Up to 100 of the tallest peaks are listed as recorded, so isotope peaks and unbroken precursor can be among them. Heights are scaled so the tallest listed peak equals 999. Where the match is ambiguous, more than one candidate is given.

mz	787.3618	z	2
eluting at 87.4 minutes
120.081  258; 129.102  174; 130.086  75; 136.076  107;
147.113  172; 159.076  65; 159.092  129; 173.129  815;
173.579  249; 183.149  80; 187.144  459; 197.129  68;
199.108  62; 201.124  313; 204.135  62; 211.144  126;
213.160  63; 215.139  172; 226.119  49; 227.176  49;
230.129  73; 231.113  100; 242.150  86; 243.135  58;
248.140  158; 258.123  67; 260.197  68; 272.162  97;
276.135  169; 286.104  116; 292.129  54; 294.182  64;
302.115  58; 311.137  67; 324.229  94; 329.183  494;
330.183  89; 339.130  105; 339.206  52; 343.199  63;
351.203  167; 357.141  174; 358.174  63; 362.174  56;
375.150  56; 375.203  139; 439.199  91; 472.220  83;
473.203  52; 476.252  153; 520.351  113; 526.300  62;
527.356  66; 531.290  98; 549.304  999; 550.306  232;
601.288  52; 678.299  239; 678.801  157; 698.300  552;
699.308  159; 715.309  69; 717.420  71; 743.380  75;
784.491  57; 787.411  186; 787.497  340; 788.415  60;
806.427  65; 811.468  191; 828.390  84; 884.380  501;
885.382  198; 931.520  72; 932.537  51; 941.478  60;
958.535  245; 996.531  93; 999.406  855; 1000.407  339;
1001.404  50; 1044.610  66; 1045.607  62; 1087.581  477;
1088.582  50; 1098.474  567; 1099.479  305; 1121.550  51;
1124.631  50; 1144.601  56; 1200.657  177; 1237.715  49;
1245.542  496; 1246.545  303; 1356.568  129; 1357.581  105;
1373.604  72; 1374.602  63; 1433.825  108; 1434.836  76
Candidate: SIQFVDWC(+45.99)PTGFK [confident]
Modifications: methylthio (MMTS) blocking on C8
Calculated mass: 1572.7105 Da
Error: -0.9 ppm
Backbone bonds with an ion: 10 of 12
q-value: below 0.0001
Neutral mass: 1572.709 Da
Order not shown by the fragments: S1-I2, P9-T10
Fragment matches:
120.081 → immonium F
129.102 → y1-H2O
130.086 → y1-NH3
147.113 → y1
159.076 → int. TG
159.092 → immonium W
173.129 → a2
199.108 → int. PT
201.124 → b2
242.150 → int. IQ
248.140 → int. QF-CO
276.135 → int. QF
294.182 → y2
302.115 → int. DW
329.183 → b3
330.183 → b3 13C
351.203 → y3
362.174 → int. FVD
375.203 → int. QFV
476.252 → b4
531.290 → y5-H2O
549.304 → y5
550.306 → y5 13C
678.299 → y11-H2O++
678.801 → y11-H2O++ 13C
698.300 → y6
699.308 → y6 13C
884.380 → y7
885.382 → y7 13C
999.406 → y8
1000.407 → y8 13C
1001.404 → y8 13C2
1098.474 → y9
1099.479 → y9 13C
1245.542 → y10
1246.545 → y10 13C
1356.568 → y11-NH3
1357.581 → y11-NH3 13C
1373.604 → y11
1374.602 → y11 13C

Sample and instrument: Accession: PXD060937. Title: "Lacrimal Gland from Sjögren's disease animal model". organism=Mus musculus. Experimental condition: material: lacrimal gland; strain: NOR/LtJ (NOD-derived); health: Sjögren's disease model (dry eye); time: 38 weeks of age; extract: urea lysate, S-Trap tryptic digest. enzyme=trypsin. Acquired on Orbitrap Fusion ETD with HCD.